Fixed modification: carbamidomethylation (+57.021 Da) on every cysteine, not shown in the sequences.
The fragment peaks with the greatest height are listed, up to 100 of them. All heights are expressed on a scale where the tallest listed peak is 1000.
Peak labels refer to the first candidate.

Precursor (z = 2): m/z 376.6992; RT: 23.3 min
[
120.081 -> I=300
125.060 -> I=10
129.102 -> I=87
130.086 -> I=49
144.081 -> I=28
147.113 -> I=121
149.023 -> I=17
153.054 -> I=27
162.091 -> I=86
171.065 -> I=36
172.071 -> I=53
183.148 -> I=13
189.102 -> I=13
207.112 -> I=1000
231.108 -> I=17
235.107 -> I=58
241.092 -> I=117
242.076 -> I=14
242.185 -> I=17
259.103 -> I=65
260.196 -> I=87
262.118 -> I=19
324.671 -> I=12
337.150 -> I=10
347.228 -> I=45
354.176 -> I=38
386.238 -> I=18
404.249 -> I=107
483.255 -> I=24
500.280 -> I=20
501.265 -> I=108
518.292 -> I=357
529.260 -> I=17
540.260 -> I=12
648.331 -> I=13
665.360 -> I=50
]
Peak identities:
120.08 imm F
129.10 y_1-H2O
130.09 y_1-NH3
147.11 y_1
172.07 internal NG
207.11 a_2
235.11 b_2
241.09 internal NGS-H2O
242.19 y_2-H2O
259.10 internal NGS
260.20 y_2
262.12 internal FN
324.67 y_6-NH3^2
347.23 y_3
386.24 y_4-H2O
404.25 y_4
500.28 y_5-H2O
501.27 y_5-NH3
518.29 y_5
648.33 y_6-NH3
665.36 y_6
Potential peptides:
#1 SFNGSLK | 99%
Modifications: none
Theoretical neutral mass: 751.3865 Da
Explained intensity: 88%
Cleavages seen: 6 of 6
Protein: Ribosyldihydronicotinamide dehydrogenase [quinone] (NQO2, P16083)
Organism: Homo sapiens

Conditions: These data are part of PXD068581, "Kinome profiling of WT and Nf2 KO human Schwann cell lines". Taxonomy: Homo sapiens. The sample: strain: hTERT ipn02.3 2lambda Schwann cell line; material: cultured Schwann cells; genotype: NF2 knockout; clone: NF2 knockout clone 3; medium: DMEM with 10% fetal bovine serum; extract: multiplexed kinase inhibitor bead (MIB) enrichment. The peptides result from digestion with trypsin. Instrument: Q Exactive HF, HCD.